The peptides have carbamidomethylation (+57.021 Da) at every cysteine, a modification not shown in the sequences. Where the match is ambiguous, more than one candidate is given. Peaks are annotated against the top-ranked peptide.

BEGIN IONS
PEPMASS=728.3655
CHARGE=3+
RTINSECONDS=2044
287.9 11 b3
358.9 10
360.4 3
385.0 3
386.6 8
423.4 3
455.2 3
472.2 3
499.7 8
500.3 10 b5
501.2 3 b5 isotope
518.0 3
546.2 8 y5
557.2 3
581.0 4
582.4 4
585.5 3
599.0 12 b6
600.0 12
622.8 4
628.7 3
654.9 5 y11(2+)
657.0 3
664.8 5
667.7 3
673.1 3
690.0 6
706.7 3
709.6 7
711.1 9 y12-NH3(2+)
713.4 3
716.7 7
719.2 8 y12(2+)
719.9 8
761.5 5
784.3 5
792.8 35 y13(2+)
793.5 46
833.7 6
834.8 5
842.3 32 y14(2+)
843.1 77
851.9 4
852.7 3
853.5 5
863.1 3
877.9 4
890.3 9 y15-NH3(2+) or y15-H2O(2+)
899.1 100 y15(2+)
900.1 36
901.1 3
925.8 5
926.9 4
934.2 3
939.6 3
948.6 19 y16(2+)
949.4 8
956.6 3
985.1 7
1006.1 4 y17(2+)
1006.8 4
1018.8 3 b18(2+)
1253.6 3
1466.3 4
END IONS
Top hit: DGDVLVFENTRFEDVDGKK
Confidence: almost certain, 99%
Elemental formula: C95H147N25O34 | Calculated mass: 2182.0542 Da | Precursor mass error: +9.4 ppm | Share of listed intensity explained: 42% | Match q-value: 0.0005 | Protein: Phosphoglycerate kinase (pgk, A0A2T5IN96) | Residues: 109-127 | Species: Trichococcus patagoniensis | Precursor neutral mass: 2182.075 Da | Order not fixed by the main ion series: D1-G2, N9-D14, V15-K18

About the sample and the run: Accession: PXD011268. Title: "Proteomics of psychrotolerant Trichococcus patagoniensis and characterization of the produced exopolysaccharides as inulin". Taxon: Trichococcus patagoniensis. Sample details: strain: DSM 18806T; material: cells; treatment: growth at 0 °C; extract: French press lysate, in-gel tryptic digest; fraction: gel slice c. Digestion was done with trypsin. MS2 spectra: CID, acquired on LTQ Orbitrap. Fragments were measured at unit resolution, so match them within 0.5 m/z.